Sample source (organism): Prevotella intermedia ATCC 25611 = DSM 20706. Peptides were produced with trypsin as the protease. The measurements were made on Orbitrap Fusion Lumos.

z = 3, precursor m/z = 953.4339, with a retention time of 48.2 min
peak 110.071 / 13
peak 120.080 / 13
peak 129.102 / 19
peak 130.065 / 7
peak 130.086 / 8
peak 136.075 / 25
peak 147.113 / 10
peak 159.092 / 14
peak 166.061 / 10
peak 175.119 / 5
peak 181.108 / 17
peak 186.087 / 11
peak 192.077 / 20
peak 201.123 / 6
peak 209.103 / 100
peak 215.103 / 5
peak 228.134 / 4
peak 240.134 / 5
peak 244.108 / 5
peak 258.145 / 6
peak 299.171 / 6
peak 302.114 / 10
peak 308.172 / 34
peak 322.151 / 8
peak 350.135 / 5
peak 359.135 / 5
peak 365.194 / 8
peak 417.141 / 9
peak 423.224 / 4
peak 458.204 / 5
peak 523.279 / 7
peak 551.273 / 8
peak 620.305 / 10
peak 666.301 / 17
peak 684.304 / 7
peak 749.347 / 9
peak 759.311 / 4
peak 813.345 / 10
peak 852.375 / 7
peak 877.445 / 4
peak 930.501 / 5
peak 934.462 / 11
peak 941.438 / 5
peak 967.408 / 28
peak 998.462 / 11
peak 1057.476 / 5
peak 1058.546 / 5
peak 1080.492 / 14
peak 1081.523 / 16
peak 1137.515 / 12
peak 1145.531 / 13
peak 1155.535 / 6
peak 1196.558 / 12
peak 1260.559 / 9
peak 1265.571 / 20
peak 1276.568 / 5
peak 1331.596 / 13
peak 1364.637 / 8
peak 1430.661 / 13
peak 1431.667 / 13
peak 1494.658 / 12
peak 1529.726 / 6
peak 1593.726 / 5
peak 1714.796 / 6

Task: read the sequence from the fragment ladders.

The precursor, m/z 953.4339 with charge state 3+, has neutral mass 2857.280 Da.

Beginning at water plus a proton (19.018), read the y ions from the C-terminus:
y1 147.113: +128.095 = K
y3 423.224: +276.111 = perhaps E + F (order unknown)
y5 684.304: +261.080 = perhaps C(+57.02) + T, or M(+15.99) + N (order unknown)
y6 813.345: +129.041 = E
y7 941.438: +128.093 = K
y8 998.462: +57.024 = G
y9 1145.531: +147.069 = F
y10 1260.559: +115.028 = D
y11 1331.596: +71.037 = A
y12 1494.658: +163.062 = Y
y13 1593.726: +99.068 = V
Taking the last y ion from MH+ leaves 1264.56 = a gap, not read here

Take a proton (1.007) as the start and read the b series from the N-terminus:
b2 209.103: +208.096 = perhaps A + H (order unknown)
b3 308.172: +99.069 = V
b4 365.194: +57.022 = G
b5 551.273: +186.079 = W
b6 666.301: +115.028 = D
b7 852.375: +186.074 = W
b8 967.408: +115.033 = D
b9 1080.492: +113.084 = L/I
b10 1137.515: +57.023 = G
b11 1265.571: +128.056 = Q
b12 1364.637: +99.066 = V

These steps get as far as <gap 208.096>VGWDWDLGQVYADFGKE<gap 261.080><gap 276.111>K, leaving the gaps open. Read L as L or I.

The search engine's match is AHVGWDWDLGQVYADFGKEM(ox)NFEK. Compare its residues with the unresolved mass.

208.096: AH, 208.096 by calculation
261.080: M(ox)N, 261.078 by calculation
276.111: FE, 276.111 by calculation
Its calculated mass is 2857.281 Da, and the precursor gives 2857.280.

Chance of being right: 0.99
Marked peaks:
110.071,H immonium
120.080,F immonium
129.102,y1-H2O+
130.086,y1-NH3+
136.075,Y immonium
147.113,y1+
159.092,W immonium
181.108,a2+
186.087,internal-GQ
209.103,b2+
228.134,internal-QV
244.108,internal-GW
258.145,y2-H2O+
299.171,internal-LGQ
302.114,internal-WD
308.172,b3+
350.135,internal-YAD
359.135,internal-GWD
365.194,b4+
417.141,internal-DWD
423.224,y3+
458.204,internal-VGWD
523.279,a5+
551.273,b5+
620.305,y5-CH4SO+
666.301,b6+
684.304,y5+
749.347,y6-CH4SO+
813.345,y6+
852.375,b7+
877.445,y7-CH4SO+
934.462,y8-CH4SO+
941.438,y7+
967.408,b8+
998.462,y8+
1080.492,b9+
1137.515,b10+
1145.531,y9+
1196.558,y10-CH4SO+
1260.559,y10+
1265.571,b11+
1331.596,y11+
1364.637,b12+
1430.661,y12-CH4SO+
1431.667,y12-CH4SO+ M+1
1494.658,y12+
1529.726,y13-CH4SO+
1593.726,y13+